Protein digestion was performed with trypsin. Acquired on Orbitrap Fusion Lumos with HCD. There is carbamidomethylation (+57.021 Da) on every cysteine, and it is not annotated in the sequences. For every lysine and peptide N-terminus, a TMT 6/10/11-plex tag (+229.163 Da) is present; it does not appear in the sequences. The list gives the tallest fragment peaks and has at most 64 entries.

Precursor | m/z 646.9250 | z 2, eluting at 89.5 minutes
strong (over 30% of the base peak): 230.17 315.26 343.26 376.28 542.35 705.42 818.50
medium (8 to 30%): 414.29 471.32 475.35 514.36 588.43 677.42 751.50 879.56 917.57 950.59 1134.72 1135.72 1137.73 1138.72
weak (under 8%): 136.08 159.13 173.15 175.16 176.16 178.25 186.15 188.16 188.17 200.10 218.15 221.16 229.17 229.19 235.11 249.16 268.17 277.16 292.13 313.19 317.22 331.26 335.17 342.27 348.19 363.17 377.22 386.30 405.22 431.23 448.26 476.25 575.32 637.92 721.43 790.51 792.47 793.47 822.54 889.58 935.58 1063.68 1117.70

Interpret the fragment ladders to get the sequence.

Converting the precursor at m/z 646.9250 (2+) to neutral mass gives 1291.835 Da.

y-ion series, C-terminus onward, starting at 19.018 (water plus a proton):
y1 376.28: +357.26 = K(+229.16)
y2 475.35: +99.07 = V
y3 588.43: +113.08 = L/I
y4 751.50: +163.07 = Y
y5 822.54: +71.04 = A
y6 879.56: +57.02 = G
y7 950.59: +71.03 = A
How far from the last y ion to MH+? 342.25 = L/I with the terminal +229.16

b-ion ladder, read starting at the N-terminus, from a single proton (1.007):
b1 343.26: +342.25 = L/I with the terminal +229.16
b2 414.29: +71.03 = A
b3 471.32: +57.03 = G
b4 542.35: +71.03 = A
b5 705.42: +163.07 = Y
b6 818.50: +113.08 = L/I
b7 917.57: +99.07 = V
Subtracting water and the last b ion from MH+: 357.26 = K(+229.16)

Matched peptide: IAGAYLVK. Calculated mass: 1291.827 Da. Note that the steps do not separate L from I.

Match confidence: 99%
Interpreted peaks:
- immonium Y, 136.08
- int. AGA, 200.10
- cleaved tag, 230.17
- int. AY, 235.11
- int. YL-CO, 249.16
- int. YL, 277.16
- int. GAY, 292.13
- a1, 315.26
- b1, 343.26
- int. AYL, 348.19
- int. AGAY, 363.17
- y1, 376.28
- a2, 386.30
- int. GAYL, 405.22
- b2, 414.29
- b3, 471.32
- y2, 475.35
- a4, 514.36
- b4, 542.35
- y3, 588.43
- precursor-H2O²⁺, 637.92
- a5, 677.42
- b5, 705.42
- y4, 751.50
- a6, 790.51
- b6, 818.50
- y5, 822.54
- y6, 879.56
- a7, 889.58
- b7, 917.57
- y7, 950.59